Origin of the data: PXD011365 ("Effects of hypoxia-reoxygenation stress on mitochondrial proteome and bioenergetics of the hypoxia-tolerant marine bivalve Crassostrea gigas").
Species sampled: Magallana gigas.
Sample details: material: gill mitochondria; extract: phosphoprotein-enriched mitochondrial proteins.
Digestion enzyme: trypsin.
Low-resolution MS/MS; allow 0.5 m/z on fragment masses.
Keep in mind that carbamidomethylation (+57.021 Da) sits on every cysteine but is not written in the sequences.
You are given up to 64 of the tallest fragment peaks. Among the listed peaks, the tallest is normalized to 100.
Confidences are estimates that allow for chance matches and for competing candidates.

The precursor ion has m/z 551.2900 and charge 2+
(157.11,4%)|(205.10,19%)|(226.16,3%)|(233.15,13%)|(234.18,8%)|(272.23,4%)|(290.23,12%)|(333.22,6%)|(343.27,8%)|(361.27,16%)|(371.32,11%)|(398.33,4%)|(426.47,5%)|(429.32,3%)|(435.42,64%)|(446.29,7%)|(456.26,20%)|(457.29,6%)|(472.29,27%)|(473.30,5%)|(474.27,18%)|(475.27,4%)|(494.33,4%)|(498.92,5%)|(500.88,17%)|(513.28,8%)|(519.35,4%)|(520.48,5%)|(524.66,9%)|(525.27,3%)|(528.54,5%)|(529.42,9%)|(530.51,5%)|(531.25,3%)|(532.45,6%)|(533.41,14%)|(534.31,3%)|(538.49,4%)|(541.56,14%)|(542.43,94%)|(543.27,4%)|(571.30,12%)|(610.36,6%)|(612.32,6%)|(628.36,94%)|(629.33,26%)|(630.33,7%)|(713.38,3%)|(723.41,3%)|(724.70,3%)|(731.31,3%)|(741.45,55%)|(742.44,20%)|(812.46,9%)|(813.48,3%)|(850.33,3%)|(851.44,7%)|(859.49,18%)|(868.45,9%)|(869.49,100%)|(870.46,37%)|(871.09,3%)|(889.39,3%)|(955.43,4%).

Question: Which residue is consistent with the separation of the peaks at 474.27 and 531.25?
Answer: For a gap of 56.98, the match is glycine (G), with residue mass 57.02.

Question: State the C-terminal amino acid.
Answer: Lysine (K).

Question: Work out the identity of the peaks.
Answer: 234.18 y2+ | 371.32 y3+ | 472.29 y4+ | 571.30 y5+ | 628.36 y6+ | 741.45 y7+ | 812.46 y8+ | 869.49 y9+ | 435.42 y9++ | 500.88 y10++ | 233.15 b2+ | 290.23 b3+ | 361.27 b4+ | 474.27 b5+ | 531.25 b6+ | 630.33 b7+ | 731.31 b8+ | 868.45 b9+ | 955.43 b10+ | 610.36 y6-H2O+ | 723.41 y7-H2O+ | 272.23 b3-H2O+ | 343.27 b4-H2O+ | 456.26 b5-H2O+ | 513.28 b6-H2O+ | 612.32 b7-H2O+ | 713.38 b8-H2O+ | 205.10 a2+ | 333.22 a4+ | 446.29 a5+ | 542.43 p-H2O++ | 457.29 b5-H2O+ isotope | 473.30 y4+ isotope | 475.27 b5+ isotope | 629.33 y6+ isotope | 742.44 y7+ isotope | 813.48 y8+ isotope | 870.46 y9+ isotope

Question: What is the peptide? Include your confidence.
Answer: TMGALGVTHSK
Est. probability: 99%
Alternatives: none

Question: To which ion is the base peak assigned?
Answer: It is y9+ at m/z 869.49: the last 9 residues (GALGVTHSK), charge 1+.